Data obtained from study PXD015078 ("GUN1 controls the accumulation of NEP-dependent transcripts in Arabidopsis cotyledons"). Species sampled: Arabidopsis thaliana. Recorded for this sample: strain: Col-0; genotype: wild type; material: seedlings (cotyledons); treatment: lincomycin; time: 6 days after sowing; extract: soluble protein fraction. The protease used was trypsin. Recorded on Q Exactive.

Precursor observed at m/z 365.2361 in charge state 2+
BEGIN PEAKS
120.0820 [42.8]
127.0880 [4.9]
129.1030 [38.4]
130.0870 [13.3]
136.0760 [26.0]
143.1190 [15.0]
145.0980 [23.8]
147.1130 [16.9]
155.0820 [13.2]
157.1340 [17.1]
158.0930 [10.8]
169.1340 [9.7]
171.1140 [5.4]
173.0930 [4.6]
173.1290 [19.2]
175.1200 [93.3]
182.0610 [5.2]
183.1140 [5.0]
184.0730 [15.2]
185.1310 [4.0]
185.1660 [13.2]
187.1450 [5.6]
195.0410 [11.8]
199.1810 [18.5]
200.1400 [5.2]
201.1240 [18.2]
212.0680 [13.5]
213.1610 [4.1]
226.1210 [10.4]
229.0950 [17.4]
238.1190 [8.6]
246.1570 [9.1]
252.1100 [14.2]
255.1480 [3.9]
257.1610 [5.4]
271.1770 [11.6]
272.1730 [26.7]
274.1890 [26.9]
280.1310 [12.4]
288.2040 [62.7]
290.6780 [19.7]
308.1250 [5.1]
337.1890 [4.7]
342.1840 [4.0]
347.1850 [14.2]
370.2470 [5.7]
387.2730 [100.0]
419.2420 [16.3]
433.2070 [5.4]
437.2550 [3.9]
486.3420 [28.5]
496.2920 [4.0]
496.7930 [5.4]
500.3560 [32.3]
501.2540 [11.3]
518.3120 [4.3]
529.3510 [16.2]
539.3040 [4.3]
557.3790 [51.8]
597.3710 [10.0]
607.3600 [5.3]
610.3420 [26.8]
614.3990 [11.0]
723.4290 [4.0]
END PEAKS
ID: ATAVLVR, confident, 98%
Mods: none
Calculated mass: 728.4545 Da
Matched intensity: 35%
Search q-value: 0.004
Precursor neutral mass: 728.458 Da
Order taken from the database: A1-T2
Labelled peaks:
145.0980  a2
155.0820  b2-H2O
158.0930  y1-NH3
173.0930  b2
175.1200  y1
226.1210  b3-H2O
257.1610  y2-NH3
274.1890  y2
370.2470  y3-NH3
387.2730  y3
486.3420  y4
557.3790  y5